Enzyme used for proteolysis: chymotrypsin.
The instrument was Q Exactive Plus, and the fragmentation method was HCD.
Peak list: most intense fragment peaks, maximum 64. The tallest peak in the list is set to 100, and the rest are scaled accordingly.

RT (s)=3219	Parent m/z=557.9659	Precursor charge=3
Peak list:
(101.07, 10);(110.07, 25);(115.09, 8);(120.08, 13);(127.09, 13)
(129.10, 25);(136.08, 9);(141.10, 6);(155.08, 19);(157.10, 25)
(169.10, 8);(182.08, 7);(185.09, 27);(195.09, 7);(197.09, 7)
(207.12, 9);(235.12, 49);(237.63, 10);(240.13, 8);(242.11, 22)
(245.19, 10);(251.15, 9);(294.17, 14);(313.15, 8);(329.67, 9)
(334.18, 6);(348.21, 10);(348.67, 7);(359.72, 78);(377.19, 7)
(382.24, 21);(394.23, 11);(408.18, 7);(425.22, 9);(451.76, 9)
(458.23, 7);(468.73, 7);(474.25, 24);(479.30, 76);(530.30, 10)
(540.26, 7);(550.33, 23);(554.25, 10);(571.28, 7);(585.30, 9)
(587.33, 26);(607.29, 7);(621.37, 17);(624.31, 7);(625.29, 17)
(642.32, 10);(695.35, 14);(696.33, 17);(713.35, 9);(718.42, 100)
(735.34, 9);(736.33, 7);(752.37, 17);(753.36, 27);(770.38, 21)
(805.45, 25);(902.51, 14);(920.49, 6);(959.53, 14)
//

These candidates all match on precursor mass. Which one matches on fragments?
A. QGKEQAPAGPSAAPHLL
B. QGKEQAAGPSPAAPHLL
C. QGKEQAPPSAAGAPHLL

B fits best. b and y ions matched in the spectrum: 8 for A, 15 for B and 6 for C.

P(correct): 99%
Matched peaks:
245.19	y2
382.24	y3
479.30	y4
550.33	y5
621.37	y6
718.42	y7
359.72	y7^2+
805.45	y8
902.51	y9
451.76	y9^2+
959.53	y10
571.28	b5
642.32	b6
713.35	b7
770.38	b8
394.23	y8-H2O^2+
425.22	b4-H2O
554.25	b5-NH3
624.31	b6-H2O
625.29	b6-NH3
313.15	b6-NH3^2+
695.35	b7-H2O
696.33	b7-NH3
348.67	b7-NH3^2+
752.37	b8-H2O
753.36	b8-NH3
468.73	b10-H2O^2+
101.07	a1
127.09	internal-GP-CO
141.10	internal-PA-CO
155.08	internal-GP
157.10	internal-PS-CO
169.10	internal-PA
185.09	internal-PS
207.12	internal-PH-CO
235.12	internal-PH
240.13	internal-PAA
242.11	internal-GPS
251.15	internal-HL
348.21	internal-PHL
474.25	internal-PAAPH
587.33	internal-PAAPHL
110.07	immonium H